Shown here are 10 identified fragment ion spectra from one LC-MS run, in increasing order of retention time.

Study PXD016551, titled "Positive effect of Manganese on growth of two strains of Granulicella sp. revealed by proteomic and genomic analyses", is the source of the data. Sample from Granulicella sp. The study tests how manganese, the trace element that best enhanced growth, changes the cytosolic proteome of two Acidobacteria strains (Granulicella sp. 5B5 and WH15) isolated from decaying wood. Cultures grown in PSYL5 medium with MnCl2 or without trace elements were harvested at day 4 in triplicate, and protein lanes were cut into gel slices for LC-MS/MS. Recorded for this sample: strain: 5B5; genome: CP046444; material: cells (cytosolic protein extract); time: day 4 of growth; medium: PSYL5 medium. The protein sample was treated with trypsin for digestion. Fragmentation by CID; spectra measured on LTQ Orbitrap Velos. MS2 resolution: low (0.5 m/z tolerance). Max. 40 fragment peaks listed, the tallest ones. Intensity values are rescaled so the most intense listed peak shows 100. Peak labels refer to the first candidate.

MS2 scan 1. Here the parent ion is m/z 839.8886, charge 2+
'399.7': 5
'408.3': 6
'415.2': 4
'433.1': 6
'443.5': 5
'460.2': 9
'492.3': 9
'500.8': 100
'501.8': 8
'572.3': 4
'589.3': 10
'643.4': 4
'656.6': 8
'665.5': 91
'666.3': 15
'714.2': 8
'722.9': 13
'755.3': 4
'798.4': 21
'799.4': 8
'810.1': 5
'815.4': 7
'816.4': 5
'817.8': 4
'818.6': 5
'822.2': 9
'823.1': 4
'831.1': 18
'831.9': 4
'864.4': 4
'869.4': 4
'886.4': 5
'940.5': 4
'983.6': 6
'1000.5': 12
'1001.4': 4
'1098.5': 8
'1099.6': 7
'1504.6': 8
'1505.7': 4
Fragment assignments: 500.8 [y8 2+], 665.5 [y11 2+], 798.4 [y6-NH3], 831.1 [prec-H2O 2+], 722.9 [y12 2+], 1000.5 [y8], 589.3 [y4], 460.2 [y3], 1098.5 [y9-NH3], 1504.6 [b13], 799.4 [y6-NH3 iso1], 1099.6 [y9-NH3 iso1], 815.4 [y6], 433.1 [b4-H2O], 886.4 [y7], 1505.7 [b13 iso1], 864.4 [b8], 869.4 [y7-NH3], 1001.4 [y8 iso1], 572.3 [y4-NH3]
Candidate peptides:
1) SFDTIDNAPEERER (secure)

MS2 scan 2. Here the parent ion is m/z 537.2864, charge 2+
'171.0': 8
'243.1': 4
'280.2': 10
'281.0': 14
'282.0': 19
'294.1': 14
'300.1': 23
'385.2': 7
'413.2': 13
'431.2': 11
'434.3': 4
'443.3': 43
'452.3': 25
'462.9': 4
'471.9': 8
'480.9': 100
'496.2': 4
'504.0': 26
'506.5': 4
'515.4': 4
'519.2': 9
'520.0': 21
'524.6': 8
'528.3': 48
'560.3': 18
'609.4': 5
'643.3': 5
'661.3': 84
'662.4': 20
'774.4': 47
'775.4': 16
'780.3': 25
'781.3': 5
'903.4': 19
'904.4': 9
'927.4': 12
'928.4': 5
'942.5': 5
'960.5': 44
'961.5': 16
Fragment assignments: 480.9 [y8 2+], 661.3 [y5], 528.3 [prec-H2O 2+], 774.4 [y6], 960.5 [y8], 443.3 [y7-H2O 2+], 452.3 [y7 2+], 780.3 [b7], 300.1 [b3], 662.4 [y5 iso1], 903.4 [y7], 282.0 [b3-H2O], 560.3 [y4], 775.4 [y6 iso1], 961.5 [y8 iso1], 294.1 [y2], 413.2 [b4 or y3-H2O], 927.4 [b8], 431.2 [y3], 904.4 [y7 iso1], 471.9 [y8-H2O 2+], 171.0 [b2], 385.2 [a4], 928.4 [b8 iso1], 781.3 [b7 iso1], 942.5 [y8-H2O], 496.2 [b5-H2O]
Candidate peptides:
1) IGELTEHFK (secure)

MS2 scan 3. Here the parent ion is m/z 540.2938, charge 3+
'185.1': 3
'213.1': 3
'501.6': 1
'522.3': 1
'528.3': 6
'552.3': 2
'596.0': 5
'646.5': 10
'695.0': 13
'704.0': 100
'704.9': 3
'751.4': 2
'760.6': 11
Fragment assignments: 704.0 [y13 2+], 695.0 [y13-H2O 2+], 760.6 [y14 2+], 646.5 [y12 2+], 596.0 [y11 2+], 185.1 [a2], 213.1 [b2]
Candidate peptides:
1) VLDTSTGEIVETAKR (probable)

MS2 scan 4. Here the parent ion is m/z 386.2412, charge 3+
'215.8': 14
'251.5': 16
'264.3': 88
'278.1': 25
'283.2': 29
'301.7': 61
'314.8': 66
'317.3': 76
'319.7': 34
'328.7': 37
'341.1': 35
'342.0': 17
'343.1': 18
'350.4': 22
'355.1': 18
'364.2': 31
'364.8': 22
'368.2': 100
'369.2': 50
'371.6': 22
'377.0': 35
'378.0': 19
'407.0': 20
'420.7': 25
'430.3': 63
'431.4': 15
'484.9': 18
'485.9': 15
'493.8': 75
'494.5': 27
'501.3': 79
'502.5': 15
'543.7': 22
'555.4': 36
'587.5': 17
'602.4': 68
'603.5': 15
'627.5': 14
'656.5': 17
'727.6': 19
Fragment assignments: 501.3 [y5], 317.3 [y3], 493.8 [y9 2+], 602.4 [y6], 430.3 [y4], 301.7 [y6 2+], 328.7 [b6 2+], 555.4 [b5], 364.2 [b7 2+], 420.7 [b8 2+], 278.1 [b5 2+], 543.7 [y10 2+], 484.9 [y9-H2O 2+], 656.5 [b6], 251.5 [y5 2+], 603.5 [y6 iso1], 502.5 [y5 iso1], 431.4 [y4 iso1], 215.8 [y4 2+]
Candidate peptides:
1) AVREVTALGLK (secure)

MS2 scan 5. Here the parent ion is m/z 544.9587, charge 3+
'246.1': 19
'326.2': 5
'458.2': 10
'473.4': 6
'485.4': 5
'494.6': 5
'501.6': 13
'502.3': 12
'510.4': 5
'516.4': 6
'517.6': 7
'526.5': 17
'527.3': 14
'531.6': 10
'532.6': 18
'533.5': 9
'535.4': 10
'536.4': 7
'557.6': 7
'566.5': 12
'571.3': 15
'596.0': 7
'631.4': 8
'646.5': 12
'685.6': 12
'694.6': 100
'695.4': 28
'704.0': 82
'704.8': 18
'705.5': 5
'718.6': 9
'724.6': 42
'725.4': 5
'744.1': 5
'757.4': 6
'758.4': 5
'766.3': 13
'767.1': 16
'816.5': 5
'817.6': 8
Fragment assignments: 694.6 [b13 2+], 724.6 [y13 2+], 246.1 [y2], 571.3 [y5 or b11-H2O 2+], 502.3 [b5], 566.5 [y10 2+], 685.6 [b13-H2O 2+], 458.2 [b9 2+], 718.6 [y6], 817.6 [y7], 631.4 [b6], 473.4 [y8 2+], 816.5 [b8], 744.1 [b14 2+]
Candidate peptides:
1) GKSNDEGKVFPLDVK (secure)

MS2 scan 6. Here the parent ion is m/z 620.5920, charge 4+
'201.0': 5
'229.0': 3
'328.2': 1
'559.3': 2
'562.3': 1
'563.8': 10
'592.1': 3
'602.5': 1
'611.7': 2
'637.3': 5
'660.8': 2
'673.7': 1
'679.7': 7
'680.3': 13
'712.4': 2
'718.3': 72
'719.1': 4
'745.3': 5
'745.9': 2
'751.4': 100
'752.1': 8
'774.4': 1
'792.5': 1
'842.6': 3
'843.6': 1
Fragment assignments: 751.4 [y22 3+], 718.3 [y21 3+], 680.3 [b13-H2O 2+], 563.8 [b16-NH3 3+ or b16-H2O 3+], 637.3 [y18 3+], 229.0 [b2], 842.6 [y16 2+], 745.9 [b14 2+], 328.2 [b3]
Candidate peptides:
1) DLVDGAPKPLKENISKDDAAALAK (probable)

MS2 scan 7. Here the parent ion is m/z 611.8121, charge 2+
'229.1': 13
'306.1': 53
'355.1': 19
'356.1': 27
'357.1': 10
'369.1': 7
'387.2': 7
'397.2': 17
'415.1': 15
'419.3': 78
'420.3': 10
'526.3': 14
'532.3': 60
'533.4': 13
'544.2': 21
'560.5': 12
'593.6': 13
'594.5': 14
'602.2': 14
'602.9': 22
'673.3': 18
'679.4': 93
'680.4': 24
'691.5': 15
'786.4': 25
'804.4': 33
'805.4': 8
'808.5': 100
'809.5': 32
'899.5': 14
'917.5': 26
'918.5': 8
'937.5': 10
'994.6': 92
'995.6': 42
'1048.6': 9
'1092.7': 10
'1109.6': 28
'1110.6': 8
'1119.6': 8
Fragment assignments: 808.5 [y6], 679.4 [y5], 994.6 [y8], 419.3 [y3], 532.3 [y4], 306.1 [y2], 995.6 [y8 iso1], 804.4 [b7], 809.5 [y6 iso1], 1109.6 [y9], 917.5 [b8], 786.4 [b7-H2O], 680.4 [y5 iso1], 602.9 [prec-H2O 2+], 544.2 [b5], 673.3 [b6-H2O], 397.2 [b4-H2O], 415.1 [b4], 691.5 [b6], 526.3 [b5-H2O], 899.5 [b8-H2O], 229.1 [b2], 533.4 [y4 iso1], 937.5 [y7], 420.3 [y3 iso1], 1048.6 [b9], 918.5 [b8 iso1], 1110.6 [y9 iso1], 805.4 [b7 iso1], 387.2 [a4]
Candidate peptides:
1) LDGEEFLIMR (secure)

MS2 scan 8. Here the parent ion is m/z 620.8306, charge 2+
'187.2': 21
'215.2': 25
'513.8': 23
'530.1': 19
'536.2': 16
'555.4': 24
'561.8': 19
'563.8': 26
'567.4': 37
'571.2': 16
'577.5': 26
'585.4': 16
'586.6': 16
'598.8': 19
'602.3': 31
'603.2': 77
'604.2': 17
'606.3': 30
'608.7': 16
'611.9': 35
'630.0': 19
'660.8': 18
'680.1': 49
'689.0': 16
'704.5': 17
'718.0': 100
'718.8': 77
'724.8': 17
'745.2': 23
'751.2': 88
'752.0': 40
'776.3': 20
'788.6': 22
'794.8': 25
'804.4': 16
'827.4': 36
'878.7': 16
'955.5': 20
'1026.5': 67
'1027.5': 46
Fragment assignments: 1026.5 [y9], 1027.5 [y9 iso1], 567.4 [y5], 827.4 [y7], 611.9 [prec-H2O 2+], 215.2 [b2], 513.8 [y9 2+], 187.2 [a2], 955.5 [y8], 804.4 [b7-NH3]
Candidate peptides:
1) TLAQFLFGSEK (secure)

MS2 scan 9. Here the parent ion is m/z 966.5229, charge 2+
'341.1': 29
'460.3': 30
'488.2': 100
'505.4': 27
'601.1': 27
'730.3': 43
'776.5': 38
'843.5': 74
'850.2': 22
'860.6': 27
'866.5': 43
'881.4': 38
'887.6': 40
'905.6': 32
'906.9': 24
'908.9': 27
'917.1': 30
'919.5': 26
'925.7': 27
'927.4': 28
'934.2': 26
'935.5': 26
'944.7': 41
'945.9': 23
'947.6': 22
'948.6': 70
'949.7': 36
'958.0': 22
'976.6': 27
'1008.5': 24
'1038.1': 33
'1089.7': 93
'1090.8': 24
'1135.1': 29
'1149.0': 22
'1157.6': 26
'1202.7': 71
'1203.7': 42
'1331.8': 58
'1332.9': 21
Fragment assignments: 488.2 [b5], 1089.7 [y10], 843.5 [b8], 1202.7 [y11], 1331.8 [y12], 730.3 [b7], 1203.7 [y11 iso1], 776.5 [y7], 905.6 [y8], 460.3 [a5], 341.1 [b4], 860.6 [y16 2+], 505.4 [y4], 976.6 [y9], 1090.8 [y10 iso1], 1332.9 [y12 iso1]
Candidate peptides:
1) (-17.03)-QTAGFLELLAETAVKETK (secure)

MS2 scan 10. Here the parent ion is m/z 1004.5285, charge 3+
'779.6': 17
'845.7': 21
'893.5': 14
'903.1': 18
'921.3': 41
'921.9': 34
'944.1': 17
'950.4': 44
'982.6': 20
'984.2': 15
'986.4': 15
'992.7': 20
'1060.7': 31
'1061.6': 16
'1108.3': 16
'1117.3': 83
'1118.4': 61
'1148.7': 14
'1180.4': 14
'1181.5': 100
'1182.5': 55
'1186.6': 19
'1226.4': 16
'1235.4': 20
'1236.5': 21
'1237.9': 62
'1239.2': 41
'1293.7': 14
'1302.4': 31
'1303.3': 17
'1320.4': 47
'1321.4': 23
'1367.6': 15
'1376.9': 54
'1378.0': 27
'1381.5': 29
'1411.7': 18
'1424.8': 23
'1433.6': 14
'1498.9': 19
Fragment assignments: 1181.5 [y20 2+], 1117.3 [y19 2+], 1237.9 [y21 2+], 1376.9 [b24 2+], 1320.4 [b23 2+], 950.4 [y25 3+], 921.3 [y24 3+], 1060.7 [y18 2+], 1302.4 [y22 2+], 1381.5 [y24 2+], 845.7 [y14 2+], 1235.4 [b21 2+], 1411.7 [y12-H2O], 779.6 [b7], 1108.3 [y19-H2O 2+], 1367.6 [b24-H2O 2+], 1433.6 [b25 2+]
Candidate peptides:
1) YSGTEIKLDGEEFLIMREEEVLGILK (probable)